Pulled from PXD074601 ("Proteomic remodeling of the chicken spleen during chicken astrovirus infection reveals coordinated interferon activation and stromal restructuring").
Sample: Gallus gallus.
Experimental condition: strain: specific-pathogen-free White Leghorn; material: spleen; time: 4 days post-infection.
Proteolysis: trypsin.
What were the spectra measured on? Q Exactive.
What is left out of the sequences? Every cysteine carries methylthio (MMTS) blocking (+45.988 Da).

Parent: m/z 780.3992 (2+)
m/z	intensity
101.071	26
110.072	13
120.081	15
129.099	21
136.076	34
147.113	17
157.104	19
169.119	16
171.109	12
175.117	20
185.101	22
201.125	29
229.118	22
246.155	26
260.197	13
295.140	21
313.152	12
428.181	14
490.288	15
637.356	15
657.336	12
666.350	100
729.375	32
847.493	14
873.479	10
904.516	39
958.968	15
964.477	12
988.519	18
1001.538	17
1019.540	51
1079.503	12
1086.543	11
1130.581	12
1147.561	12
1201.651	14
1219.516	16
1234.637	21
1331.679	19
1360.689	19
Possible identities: {"VEPSQN[Deamidated]GPLFTELK": "99%"}
Formula: C70H110N16O24; Precursor mass error: -2.6 ppm; Order not fixed by the main ion series: V1-E2, S4-Q5, P8-L9, T11-E12
Peak labels:
- 147.113: y1
- 260.197: y2
- 490.288: y4
- 637.356: y5
- 847.493: y7
- 904.516: y8
- 1019.540: y9
- 1234.637: y11
- 1331.679: y12
- 666.350: y12(2+)
- 229.118: b2
- 1001.538: y9-18
- 1130.581: y10-17
- 657.336: y12-18(2+)
- 201.125: a2
- 295.140: int. PSQ-18
- 313.152: int. PSQ
- 428.181: int. PSQN[Deamidated]
- 101.071: immonium Q
- 120.081: immonium F